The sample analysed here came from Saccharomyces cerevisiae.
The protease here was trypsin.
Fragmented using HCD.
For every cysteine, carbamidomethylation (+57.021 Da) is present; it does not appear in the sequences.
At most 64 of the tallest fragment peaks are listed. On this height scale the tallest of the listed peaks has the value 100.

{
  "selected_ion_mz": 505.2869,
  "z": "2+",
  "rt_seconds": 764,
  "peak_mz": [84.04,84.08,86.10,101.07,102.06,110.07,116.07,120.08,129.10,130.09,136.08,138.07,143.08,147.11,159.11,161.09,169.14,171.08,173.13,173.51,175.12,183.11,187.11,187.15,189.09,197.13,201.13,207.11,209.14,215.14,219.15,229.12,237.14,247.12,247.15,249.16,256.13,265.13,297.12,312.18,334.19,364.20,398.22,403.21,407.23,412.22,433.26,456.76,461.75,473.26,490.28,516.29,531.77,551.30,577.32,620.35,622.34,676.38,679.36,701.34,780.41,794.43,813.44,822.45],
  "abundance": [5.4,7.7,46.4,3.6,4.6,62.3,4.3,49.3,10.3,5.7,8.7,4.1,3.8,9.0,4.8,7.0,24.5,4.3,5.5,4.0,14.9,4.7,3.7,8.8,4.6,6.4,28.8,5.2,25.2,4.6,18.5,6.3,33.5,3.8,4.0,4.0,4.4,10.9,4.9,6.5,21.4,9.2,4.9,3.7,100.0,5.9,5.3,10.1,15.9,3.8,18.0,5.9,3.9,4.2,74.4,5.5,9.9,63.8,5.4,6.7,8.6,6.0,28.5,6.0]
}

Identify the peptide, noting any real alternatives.
PVHVSPAFR
Assignment confidence: 99%
Runners-up: none close

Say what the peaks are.
imm. H	110.07
imm. F	120.08
int(VS-CO)	159.11
a2+	169.14
y1+	175.12
int(VS)	187.11
b2+	197.13
int(VH-CO)	209.14
int(VH)	237.14
int(SPA)	256.13
b3+	334.19
y7-H2O++	398.22
y7++	407.23
b4+	433.26
y8++	456.76
y4-NH3+	473.26
y4+	490.28
y5+	577.32
y6+	676.38
y7+	813.44

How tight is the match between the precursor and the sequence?
Error in ppm: +8.7 (calculated m/z 505.2825).

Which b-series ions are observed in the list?
b2, b3 and b4.

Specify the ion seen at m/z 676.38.
At m/z 676.38 the ion is y6+, which denotes the last 6 residues (VSPAFR), charge 1+.